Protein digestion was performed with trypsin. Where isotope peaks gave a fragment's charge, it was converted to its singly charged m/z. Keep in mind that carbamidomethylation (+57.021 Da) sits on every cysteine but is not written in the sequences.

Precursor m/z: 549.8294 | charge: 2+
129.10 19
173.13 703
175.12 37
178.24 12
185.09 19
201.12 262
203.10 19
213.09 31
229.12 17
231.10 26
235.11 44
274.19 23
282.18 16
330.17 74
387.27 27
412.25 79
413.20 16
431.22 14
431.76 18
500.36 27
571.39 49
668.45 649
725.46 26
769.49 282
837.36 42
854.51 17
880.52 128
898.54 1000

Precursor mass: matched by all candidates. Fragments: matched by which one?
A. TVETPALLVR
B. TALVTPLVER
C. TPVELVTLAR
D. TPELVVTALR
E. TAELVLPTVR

Option: A; peptide: TVETPALLVR. b and y ions that find a matching peak: 10 for A, 1 for B, 1 for C, 1 for D and 2 for E.

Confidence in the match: 0.99
Ion assignments:
898.54 → y8
173.13 → a2
668.45 → y6
769.49 → y7
201.12 → b2
880.52 → y8-H2O
330.17 → b3
571.39 → y5
175.12 → y1
213.09 → int ET-H2O
500.36 → y4
387.27 → y3
231.10 → int ET
274.19 → y2
203.10 → int ET-CO
229.12 → int VE
282.18 → int PAL
413.20 → b4-H2O